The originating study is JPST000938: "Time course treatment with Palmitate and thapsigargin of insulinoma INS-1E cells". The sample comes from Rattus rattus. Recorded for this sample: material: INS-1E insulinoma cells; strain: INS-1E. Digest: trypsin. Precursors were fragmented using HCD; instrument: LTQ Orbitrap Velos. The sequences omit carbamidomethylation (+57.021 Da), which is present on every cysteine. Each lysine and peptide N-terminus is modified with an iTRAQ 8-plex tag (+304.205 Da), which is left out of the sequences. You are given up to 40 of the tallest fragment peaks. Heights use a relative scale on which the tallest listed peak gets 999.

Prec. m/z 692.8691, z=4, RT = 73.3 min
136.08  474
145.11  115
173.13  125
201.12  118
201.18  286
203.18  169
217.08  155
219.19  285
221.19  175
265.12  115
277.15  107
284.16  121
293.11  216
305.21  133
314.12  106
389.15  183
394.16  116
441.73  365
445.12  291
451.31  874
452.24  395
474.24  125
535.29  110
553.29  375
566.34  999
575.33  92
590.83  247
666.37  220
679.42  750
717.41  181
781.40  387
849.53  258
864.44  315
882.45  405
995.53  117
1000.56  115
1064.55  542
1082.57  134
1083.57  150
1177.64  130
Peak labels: 451.31 is y1 +K | 566.34 is y2 +D | 679.42 is y3 +L | 849.53 is y5 +GL | 590.83 is y8++ +PSM(+15.99) | 452.24 is b1 +M(+15.99) | 553.29 is b2 +T | 666.37 is b3 +L | 781.40 is b4 +D | 882.45 is b5 +T | 995.53 is b6 +L | 1082.57 is b7 +S | 535.29 is b2-H2O | 717.41 is b4-CH4SO | 864.44 is b5-H2O | 1064.55 is b7-H2O | 1177.64 is b8-H2O | 173.13 is internal LS-CO | 201.12 is internal LS | 217.08 is internal DT | 265.12 is internal YE-CO | 277.15 is internal IY | 293.11 is internal YE | 389.15 is internal PSM(+15.99)G | 394.16 is internal YET | 136.08 is imm Y | 305.21 is whole tag | 1083.57 is b7 isotope
Call: M(+15.99)TLDTLSIYETPSM(+15.99)GLLDK (confidence 99%)
Modifications: oxidation on M1 and oxidation on M14; Chemical formula: C107[13C]14H202N26[15N]2O40S2; Calculated monoisotopic mass: 2767.4485 Da; Bonds covered: 12 of 18; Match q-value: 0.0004; From protein: Eukaryotic translation initiation factor 3 subunit B (Eif3b, Q4G061); Position in protein: 424-442; Precursor neutral mass: 2767.447 Da; Order not shown by the fragments: I8-T11, P12-M14, G15-L16